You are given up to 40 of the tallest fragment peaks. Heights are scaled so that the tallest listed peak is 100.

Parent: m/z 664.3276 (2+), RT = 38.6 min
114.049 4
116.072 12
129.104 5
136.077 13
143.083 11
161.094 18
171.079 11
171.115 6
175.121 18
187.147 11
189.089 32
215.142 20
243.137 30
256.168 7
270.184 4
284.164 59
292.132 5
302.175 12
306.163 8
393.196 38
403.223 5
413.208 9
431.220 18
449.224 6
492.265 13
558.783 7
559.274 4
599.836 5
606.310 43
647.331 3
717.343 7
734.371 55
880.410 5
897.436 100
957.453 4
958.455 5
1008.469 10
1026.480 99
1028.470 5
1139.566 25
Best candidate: STIEYQNVSMR
Conf.: 0.99
Monoisotopic mass: 1326.6238 Da | Error: +12.7 ppm | Bonds covered: 9 of 10 | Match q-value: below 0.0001 | Protein: Transcriptional regulator (KIJ07_04630, A0ABS7V431) | Location: 6-16 | Order taken from the database: S1-T2
Fragment ions:
mz,ion
136.08,imm. Y
161.09,a(2)
171.08,b(2)-H2O
175.12,y(1)
187.15,internal TI-CO
189.09,b(2)
215.14,internal TI
243.14,internal IE
284.16,b(3)-H2O
292.13,internal YQ
302.18,b(3)
306.16,y(2)
393.20,y(3)
403.22,a(4)
413.21,b(4)-H2O
431.22,b(4)
449.22,y(7)++
492.27,y(4)
606.31,y(5)
717.34,y(6)-NH3
734.37,y(6)
880.41,y(7)-NH3
897.44,y(7)
1008.47,y(8)-H2O
1026.48,y(8)
1139.57,y(9)

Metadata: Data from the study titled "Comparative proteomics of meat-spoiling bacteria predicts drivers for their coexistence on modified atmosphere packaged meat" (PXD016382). The peptides result from digestion with trypsin. Acquisition: HCD on Q Exactive HF-X.